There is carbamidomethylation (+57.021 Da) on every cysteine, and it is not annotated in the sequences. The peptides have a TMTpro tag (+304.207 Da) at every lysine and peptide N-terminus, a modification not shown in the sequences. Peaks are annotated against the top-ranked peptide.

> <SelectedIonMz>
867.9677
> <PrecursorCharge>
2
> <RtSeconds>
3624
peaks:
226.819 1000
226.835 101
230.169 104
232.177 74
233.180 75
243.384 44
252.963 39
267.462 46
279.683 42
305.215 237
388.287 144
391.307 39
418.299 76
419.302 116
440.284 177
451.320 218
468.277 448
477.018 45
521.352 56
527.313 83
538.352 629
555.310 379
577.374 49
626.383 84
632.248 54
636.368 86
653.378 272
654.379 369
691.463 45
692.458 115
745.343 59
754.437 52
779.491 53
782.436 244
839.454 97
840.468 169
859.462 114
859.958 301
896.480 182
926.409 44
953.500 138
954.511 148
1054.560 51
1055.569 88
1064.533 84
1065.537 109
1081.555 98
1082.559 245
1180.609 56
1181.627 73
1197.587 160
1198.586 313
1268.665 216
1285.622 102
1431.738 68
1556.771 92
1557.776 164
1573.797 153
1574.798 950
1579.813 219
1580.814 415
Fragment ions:
m/z 305.22: intact tag
m/z 440.28: a1
m/z 451.32: y1
m/z 468.28: b1
m/z 527.31: a2
m/z 538.35: y2
m/z 555.31: b2
m/z 626.38: a3
m/z 636.37: b3-H2O
m/z 653.38: y3
m/z 654.38: b3
m/z 754.44: a4
m/z 782.44: b4
m/z 839.45: y4
m/z 859.46: prec-NH3++
m/z 896.48: b5
m/z 953.50: y5
m/z 954.51: y5 isotope
m/z 1054.56: a6
m/z 1065.54: b6-NH3
m/z 1081.56: y6
m/z 1082.56: b6
m/z 1197.59: b7
Interpretation: YSVQNWDSK, very strong
Modified residues: only the fixed ones | Molecular formula: C66[13C]14H121N15[15N]4O23 | Precursor mass error: -1.5 ppm | Cleavages seen: 8 of 8 | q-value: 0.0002 | Source protein: Uncharacterized protein (Bd2932, Q6MJ51) | Location: 797-805 | Protein's organism: Bdellovibrio bacteriovorus | Measured neutral mass: 1733.921 Da

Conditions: The biological source of the sample is Bdellovibrio bacteriovorus HD100. Sample conditions: strain: HD100 and K-12 MG1655; material: cell pellet; genotype: wild type; medium: Ca/HEPES buffer. Cleaved with trypsin. Instrument used: Orbitrap Fusion Lumos.